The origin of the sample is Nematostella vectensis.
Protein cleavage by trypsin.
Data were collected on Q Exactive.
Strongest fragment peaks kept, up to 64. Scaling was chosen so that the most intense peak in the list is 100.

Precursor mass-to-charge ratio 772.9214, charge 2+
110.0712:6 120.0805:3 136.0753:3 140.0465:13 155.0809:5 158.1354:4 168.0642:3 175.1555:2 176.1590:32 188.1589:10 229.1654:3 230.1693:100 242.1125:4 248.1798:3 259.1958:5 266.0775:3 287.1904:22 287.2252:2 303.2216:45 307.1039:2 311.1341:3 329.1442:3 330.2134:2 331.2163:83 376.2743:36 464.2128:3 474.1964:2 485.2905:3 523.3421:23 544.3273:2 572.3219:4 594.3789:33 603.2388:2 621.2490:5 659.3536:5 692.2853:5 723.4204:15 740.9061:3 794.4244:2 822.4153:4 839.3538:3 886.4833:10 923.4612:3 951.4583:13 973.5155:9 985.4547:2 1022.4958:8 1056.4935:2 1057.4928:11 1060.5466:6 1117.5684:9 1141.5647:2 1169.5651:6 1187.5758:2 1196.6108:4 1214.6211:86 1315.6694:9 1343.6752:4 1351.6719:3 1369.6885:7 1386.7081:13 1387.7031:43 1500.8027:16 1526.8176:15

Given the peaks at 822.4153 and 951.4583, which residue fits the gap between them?
They sit 129.0430 apart, and that matches glutamate (E) (residue mass 129.0426).

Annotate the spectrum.
376.2743 [y1 +K(tmt)], 523.3421 [y2 +F], 594.3789 [y3 +A], 723.4204 [y4 +E], 886.4833 [y5 +Y], 973.5155 [y6 +S], 1060.5466 [y7 +S], 1117.5684 [y8 +G], 1214.6211 [y9 +P], 331.2163 [b1 +(tmt)-T], 485.2905 [b3 +PG], 572.3219 [b4 +S], 659.3536 [b5 +S], 822.4153 [b6 +Y], 951.4583 [b7 +E], 1022.4958 [b8 +A], 1169.5651 [b9 +F], 1196.6108 [y9-18], 303.2216 [a1], 544.3273 [a4], 794.4244 [a6], 923.4612 [a7], 1141.5647 [a9], 155.0809 [PG internal], 242.1125 [PGS internal], 329.1442 [PGSS internal], 621.2490 [PGSSYE internal], 120.0805 [imm. F], 136.0753 [imm. Y], 230.1693 [tag ion]

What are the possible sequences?
(tmt)-TPGSSYEAFK(tmt)
Probability: 99%

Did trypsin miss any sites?
None.

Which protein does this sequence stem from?
Eukaryotic translation initiation factor 2 subunit 1 (NEMVEDRAFT_v1g185797, A7S534), residues 142 to 151 (shared; other genes: 1).

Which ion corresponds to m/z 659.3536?
Ion b5 is the peak at m/z 659.3536: the first 5 residues (TPGSS), charge 1+.